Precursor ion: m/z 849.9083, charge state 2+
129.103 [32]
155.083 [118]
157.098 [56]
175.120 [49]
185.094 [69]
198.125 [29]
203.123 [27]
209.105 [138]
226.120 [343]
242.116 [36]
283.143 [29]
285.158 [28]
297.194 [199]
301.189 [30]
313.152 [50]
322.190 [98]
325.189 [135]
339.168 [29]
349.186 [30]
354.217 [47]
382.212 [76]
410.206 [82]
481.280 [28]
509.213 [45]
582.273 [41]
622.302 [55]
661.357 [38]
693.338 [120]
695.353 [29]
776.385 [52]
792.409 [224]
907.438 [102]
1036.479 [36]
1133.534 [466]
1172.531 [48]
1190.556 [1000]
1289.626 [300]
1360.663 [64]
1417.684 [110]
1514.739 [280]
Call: PSPGAVGPEDVALC(cam)SSR
ID confidence: 0.90
Formula: C70H115N21O26S | Error: -1.3 ppm | Share of listed intensity explained: 82% | Bonds covered: 14 of 16 | Precursor neutral mass: 1697.802 Da
Identified fragments: [(175.120, "y1"), (349.186, "y3"), (509.213, "y4"), (622.302, "y5"), (693.338, "y6"), (792.409, "y7"), (907.438, "y8"), (1036.479, "y9"), (1133.534, "y10"), (1190.556, "y11"), (1289.626, "y12"), (1360.663, "y13"), (1417.684, "y14"), (1514.739, "y15"), (185.094, "b2"), (339.168, "b4"), (410.206, "b5"), (157.098, "a2"), (382.212, "a5"), (155.083, "internal-PG"), (226.120, "internal-PGA"), (242.116, "internal-SPG"), (285.158, "internal-GAVG"), (313.152, "internal-SPGA"), (325.189, "internal-PGAV")]

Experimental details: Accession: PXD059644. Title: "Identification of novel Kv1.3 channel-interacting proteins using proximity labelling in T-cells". Biological source: Homo sapiens. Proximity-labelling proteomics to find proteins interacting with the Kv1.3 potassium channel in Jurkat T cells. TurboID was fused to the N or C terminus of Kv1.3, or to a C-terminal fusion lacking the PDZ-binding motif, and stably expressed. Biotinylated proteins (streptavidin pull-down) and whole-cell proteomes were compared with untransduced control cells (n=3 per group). Conditions of this sample: strain: Jurkat clone E6-1; material: cells; medium: RPMI-1640 with 10% FBS. The digestion used trypsin. The data come from Q Exactive. The peak lists were processed by MaxQuant, which moves fragments of known charge to their 1+ m/z.